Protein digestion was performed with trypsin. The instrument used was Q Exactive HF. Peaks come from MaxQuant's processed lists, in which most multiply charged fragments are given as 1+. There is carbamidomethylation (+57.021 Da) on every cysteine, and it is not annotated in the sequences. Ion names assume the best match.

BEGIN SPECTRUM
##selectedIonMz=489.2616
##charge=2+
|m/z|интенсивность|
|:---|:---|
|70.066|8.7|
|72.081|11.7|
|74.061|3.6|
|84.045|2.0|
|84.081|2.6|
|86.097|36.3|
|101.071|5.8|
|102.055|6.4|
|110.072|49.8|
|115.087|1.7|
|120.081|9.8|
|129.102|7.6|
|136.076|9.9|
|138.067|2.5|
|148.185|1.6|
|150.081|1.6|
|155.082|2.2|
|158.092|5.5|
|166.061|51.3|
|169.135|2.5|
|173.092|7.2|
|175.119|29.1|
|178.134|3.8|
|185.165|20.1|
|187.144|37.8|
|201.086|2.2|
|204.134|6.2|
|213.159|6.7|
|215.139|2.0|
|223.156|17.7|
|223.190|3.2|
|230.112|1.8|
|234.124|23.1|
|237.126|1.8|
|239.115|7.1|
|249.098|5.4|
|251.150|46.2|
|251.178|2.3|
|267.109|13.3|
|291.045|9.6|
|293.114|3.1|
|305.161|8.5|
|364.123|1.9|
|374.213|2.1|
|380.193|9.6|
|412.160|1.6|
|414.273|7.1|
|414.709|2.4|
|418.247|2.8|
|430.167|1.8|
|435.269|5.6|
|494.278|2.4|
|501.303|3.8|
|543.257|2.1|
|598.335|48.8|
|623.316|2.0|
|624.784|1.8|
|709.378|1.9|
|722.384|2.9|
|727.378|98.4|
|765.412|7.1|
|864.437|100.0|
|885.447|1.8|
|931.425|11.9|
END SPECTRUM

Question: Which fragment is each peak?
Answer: 84.045 [immonium E-H2O]; 86.097 [immonium L/I]; 102.055 [immonium E]; 110.072 [immonium H]; 120.081 [immonium F]; 136.076 [immonium Y]; 158.092 [y1-NH3]; 175.119 [y1]; 223.156 [a2]; 239.115 [internal-HE-CO]; 249.098 [internal-HE-H2O]; 251.150 [b2]; 267.109 [internal-HE]; 293.114 [internal-EY]; 305.161 [y2-NH3]; 380.193 [b3]; 418.247 [y3-NH3]; 435.269 [y3]; 543.257 [b4]; 598.335 [y4]; 727.378 [y5]; 864.437 [y6]

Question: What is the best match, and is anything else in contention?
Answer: IHEYLFR (prob. 0.98)

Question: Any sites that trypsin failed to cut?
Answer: No, none.

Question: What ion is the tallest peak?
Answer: You are looking at y6 at m/z 864.437, which corresponds to the last 6 residues (HEYLFR), charge 1+.